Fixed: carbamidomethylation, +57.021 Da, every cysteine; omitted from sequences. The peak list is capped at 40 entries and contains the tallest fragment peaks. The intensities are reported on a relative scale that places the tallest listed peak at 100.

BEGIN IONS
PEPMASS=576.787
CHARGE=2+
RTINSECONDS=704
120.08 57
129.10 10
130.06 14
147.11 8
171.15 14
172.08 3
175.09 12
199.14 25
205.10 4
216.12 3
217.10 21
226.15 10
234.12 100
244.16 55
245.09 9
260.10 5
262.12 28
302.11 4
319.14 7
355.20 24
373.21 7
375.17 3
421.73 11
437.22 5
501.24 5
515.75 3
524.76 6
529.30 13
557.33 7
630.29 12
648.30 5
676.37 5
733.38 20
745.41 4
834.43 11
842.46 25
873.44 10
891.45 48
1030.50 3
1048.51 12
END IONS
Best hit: NFGTGFGVQ[Deamidated]PK
P(correct): 99%
Elemental formula: C53H77N13O16
Calculated monoisotopic mass: 1151.5611 Da
Share of listed intensity explained: 69%
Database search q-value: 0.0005
Protein match: Large ribosomal subunit protein eL8 (rpl7a, Q54ZD1)
Position in protein: 53-63
Precursor neutral mass: 1151.559 Da
Order not shown by the fragments: N1-F2, G7-V8
Assigned peaks: y1 = 147.11, y2 = 244.16, y3 = 373.21, y5 = 529.30, y6 = 676.37, y7 = 733.38, y8 = 834.43, y9 = 891.45, b2 = 262.12, b3 = 319.14, y1-H2O = 129.10, y2-H2O = 226.15, y3-H2O = 355.20, y9-H2O = 873.44, y9-H2O^2+ = 437.22, b2-NH3 = 245.09, b3-NH3 = 302.11, a2 = 234.12, FG internal = 205.10, Imm-F = 120.08

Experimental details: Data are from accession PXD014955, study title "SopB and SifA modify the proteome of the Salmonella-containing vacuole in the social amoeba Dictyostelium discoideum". The study covers Dictyostelium discoideum and Salmonella enterica subsp. enterica serovar Typhimurium str. 14028S. Sample conditions: fraction: gel slice 7. The digest was prepared with trypsin. Fragmentation: HCD; instrument: Q Exactive.